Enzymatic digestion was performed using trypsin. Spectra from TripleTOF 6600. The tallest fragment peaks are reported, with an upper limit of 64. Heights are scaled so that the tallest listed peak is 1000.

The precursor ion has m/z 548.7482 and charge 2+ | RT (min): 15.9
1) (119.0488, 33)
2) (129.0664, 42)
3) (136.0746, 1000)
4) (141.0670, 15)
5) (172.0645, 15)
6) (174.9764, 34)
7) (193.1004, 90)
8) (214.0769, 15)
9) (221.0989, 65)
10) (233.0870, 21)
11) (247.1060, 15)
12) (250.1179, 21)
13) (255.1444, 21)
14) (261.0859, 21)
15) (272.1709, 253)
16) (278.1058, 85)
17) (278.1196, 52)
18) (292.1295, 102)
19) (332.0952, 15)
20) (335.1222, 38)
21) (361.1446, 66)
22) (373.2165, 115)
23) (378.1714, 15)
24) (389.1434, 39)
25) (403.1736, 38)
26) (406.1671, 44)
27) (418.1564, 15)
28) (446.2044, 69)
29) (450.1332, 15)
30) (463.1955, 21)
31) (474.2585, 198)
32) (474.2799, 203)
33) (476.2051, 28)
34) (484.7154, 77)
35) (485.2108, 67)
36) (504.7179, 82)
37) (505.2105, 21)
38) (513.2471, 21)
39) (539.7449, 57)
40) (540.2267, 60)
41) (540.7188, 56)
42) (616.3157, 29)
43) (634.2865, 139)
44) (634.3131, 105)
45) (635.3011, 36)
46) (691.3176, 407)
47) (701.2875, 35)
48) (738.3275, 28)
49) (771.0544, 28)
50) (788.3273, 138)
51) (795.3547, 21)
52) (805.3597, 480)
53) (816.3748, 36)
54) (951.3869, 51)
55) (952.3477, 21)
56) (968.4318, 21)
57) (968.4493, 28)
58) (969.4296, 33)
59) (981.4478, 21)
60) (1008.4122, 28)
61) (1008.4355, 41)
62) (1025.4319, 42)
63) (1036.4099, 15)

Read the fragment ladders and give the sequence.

From precursor m/z 548.7482 and charge 2+, the neutral mass comes to 1095.482 Da.

y ions, from the C-terminus, starting at water plus a proton (19.018):
y2 272.1709: +253.1531 = maybe P + R; order not shown
y3 373.2165: +101.0456 = T
y4 474.2585: +101.0420 = T
y5 634.2865: +160.0280 = C(+57.02)
y6 691.3176: +57.0311 = G
y7 805.3597: +114.0421 = N
y8 968.4318: +163.0721 = Y
Gap between the last y ion and the whole peptide (MH+): 128.06 = maybe Q, or A + G; order not shown

The b-ion series, read from the N-terminus, with a start of 1.007 (one proton):
b(n) 129.0664: +128.0591 = maybe Q, or A + G; order not shown
b(n) 292.1295: +163.0631 = Y
b(n) 406.1671: +114.0376 = N
b(n) 463.1955: +57.0284 = G

So far the sequence reads <gap 128.0591>YNGC(+57.02)TT<gap 253.1531>, with masses in place of the unread parts.

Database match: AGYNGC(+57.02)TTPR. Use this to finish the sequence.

128.0591 Da is AG, whose residues add up to 128.059.
253.1531 Da is PR, whose residues add up to 253.154.
Whole peptide: calculated 1095.477 Da, measured 1095.482.

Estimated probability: 99%
Ions assigned: 136.0746: Y immonium | 805.3597: y7 | 691.3176: y6 | 272.1709: y2 | 474.2585: y4 | 634.2865: y5 | 788.3273: y7-NH3 | 373.2165: y3 | 292.1295: b3 | 504.7179: y9-NH3²⁺ | 484.7154: y8²⁺ | 485.2108: y8²⁺ M+1 | 540.2267: precursor-NH3²⁺ | 539.7449: precursor-H2O²⁺ | 540.7188: precursor-NH3²⁺ M+1 | 951.3869: y8-NH3 | 406.1671: b4 | 129.0664: b2 | 1025.4319: y9 | 389.1434: b4-NH3 | 403.1736: y7²⁺ | 476.2051: y8-NH3²⁺ | 1008.4122: y9-NH3 | 255.1444: y2-NH3 | 463.1955: b5 | 505.2105: y9-NH3²⁺ M+1 | 513.2471: y9²⁺ | 968.4318: y8 | 378.1714: a4